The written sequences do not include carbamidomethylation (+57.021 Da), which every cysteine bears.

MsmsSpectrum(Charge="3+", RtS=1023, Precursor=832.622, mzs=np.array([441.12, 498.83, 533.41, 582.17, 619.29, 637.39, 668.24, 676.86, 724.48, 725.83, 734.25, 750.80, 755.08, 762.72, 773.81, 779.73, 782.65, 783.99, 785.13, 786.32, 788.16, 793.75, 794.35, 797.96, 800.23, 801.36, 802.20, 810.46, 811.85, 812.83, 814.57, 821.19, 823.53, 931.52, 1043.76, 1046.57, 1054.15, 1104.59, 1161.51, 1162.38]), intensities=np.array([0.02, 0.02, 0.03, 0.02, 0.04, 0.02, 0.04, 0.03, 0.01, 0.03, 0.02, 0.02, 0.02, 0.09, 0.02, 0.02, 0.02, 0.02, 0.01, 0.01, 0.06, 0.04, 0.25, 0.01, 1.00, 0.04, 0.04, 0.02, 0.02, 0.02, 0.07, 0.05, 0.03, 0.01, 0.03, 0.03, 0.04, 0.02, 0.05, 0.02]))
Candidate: YQDHEEEDDGDS[+79.9663]DEDSHTHR
Certainty: 95%
Monoisotopic mass: 2494.8419 Da
Matched intensity: 52%
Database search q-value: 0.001
Protein: Histidine rich calcium binding protein (Hrc, G5E8J6)
Location: 238-257
Species: Mus musculus
Neutral mass: 2494.844 Da
Residues whose order the peaks leave open: Y1-E6, E7-D8, G10-S12, D13-R20
Assigned peaks: 668.24 = y11²⁺, 676.86 = y12-H3PO4²⁺, 725.83 = y12²⁺, 750.80 = b12²⁺, 800.23 = parent-H3PO4³⁺, 802.20 = b6, 1046.57 = b8, 1054.15 = y18-H3PO4²⁺

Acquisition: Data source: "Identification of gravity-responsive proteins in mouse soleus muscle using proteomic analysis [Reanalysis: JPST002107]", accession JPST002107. Taxonomy: Mus musculus. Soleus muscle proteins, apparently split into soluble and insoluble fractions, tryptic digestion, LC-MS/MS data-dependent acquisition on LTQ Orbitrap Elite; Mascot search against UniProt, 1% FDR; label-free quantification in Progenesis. Conditions of this sample: strain: C57BL/6J; material: soleus muscle; treatment: hypergravity. Enzyme: trypsin. Run on LTQ Orbitrap Elite. Fragment m/z values are accurate only to about 0.5.